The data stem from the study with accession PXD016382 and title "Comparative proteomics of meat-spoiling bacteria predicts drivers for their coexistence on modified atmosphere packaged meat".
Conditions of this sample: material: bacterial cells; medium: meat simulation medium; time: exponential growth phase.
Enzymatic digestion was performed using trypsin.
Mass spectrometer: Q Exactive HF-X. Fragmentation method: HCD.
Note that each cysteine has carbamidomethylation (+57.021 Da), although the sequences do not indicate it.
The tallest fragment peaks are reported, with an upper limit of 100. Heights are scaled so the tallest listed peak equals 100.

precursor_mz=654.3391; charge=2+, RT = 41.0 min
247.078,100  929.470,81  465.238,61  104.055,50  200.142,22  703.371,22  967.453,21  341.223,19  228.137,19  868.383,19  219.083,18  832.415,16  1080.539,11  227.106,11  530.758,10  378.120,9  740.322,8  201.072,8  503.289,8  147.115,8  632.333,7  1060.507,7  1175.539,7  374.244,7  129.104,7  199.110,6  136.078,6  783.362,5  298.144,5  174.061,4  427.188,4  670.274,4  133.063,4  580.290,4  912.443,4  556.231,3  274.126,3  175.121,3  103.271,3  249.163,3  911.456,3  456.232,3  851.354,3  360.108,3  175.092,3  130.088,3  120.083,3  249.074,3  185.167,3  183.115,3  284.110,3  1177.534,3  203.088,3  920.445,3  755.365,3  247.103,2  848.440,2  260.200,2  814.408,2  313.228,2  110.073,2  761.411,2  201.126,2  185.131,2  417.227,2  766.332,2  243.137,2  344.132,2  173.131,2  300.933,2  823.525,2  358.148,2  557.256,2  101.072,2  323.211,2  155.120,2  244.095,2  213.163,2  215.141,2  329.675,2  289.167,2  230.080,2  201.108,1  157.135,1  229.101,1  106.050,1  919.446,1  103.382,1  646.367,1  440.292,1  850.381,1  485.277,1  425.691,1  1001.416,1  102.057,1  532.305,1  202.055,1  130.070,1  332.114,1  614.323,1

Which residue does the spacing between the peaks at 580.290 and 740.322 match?
Observed 160.032, residue mass 160.031, matched to cysteine (C) with carbamidomethylation.

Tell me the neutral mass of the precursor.
1306.664 Da, the result of (m/z minus 1.00728) times 2.

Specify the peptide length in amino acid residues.
Residues: 10.

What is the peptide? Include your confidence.
NLLVQCYQNR - firm, 99%

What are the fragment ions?
175.121 y1 +R, 289.167 y2 +N, 417.227 y3 +Q, 580.290 y4 +Y, 740.322 y5 +C, 868.383 y6 +Q, 967.453 y7 +V, 1080.539 y8 +L, 228.137 b2 +NL, 341.223 b3 +L, 440.292 b4 +V, 851.354 y6-NH3, 323.211 b3-H2O, 200.142 a2, 313.228 a3, 101.072 Imm-Q, 136.078 Imm-Y
Probable second peptide in the scan: MDMPEAEENLK [z=2] - 147.115 y1, 247.078 b2, 260.200 y2, 374.244 y3, 378.120 b3, 503.289 y4, 632.333 y5, 703.371 y6, 832.415 y7, 929.470 y8, 1060.507 y9, 1175.539 y10